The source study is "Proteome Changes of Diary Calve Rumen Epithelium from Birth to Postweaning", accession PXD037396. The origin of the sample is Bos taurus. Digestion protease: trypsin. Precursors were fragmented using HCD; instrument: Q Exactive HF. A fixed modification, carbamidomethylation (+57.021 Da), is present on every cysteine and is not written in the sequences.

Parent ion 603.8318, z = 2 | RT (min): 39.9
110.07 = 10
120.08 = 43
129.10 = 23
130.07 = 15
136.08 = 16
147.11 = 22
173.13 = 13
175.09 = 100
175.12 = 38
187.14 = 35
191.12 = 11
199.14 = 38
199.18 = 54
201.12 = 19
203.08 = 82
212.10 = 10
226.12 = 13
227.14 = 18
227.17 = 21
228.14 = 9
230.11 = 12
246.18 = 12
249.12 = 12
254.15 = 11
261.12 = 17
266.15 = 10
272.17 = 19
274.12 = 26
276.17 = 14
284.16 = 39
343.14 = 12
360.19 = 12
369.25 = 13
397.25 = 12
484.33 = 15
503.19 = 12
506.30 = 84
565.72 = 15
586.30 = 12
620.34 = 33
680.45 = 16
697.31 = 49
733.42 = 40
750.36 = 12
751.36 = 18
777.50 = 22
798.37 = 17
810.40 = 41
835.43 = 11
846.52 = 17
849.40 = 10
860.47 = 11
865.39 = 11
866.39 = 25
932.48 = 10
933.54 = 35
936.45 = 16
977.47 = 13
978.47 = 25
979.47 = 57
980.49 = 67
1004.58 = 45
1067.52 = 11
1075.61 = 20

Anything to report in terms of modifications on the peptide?
Nope.

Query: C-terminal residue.
Lysine, K.

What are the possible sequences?
MAASLLNPYVK (99%)

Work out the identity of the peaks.
129.10 is y(1)-18; 136.08 is imm Y; 147.11 is y(1); 175.09 is a(2); 203.08 is b(2); 212.10 is AAS-18 internal; 230.11 is AAS internal; 246.18 is y(2); 274.12 is b(3); 343.14 is b(4)-18; 360.19 is PYV internal; 506.30 is y(4); 620.34 is y(5); 733.42 is y(6); 933.54 is y(8); 1004.58 is y(9); 1075.61 is y(10)

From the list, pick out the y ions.
y1, y2, y4, y5, y6, y8, y9 and y10.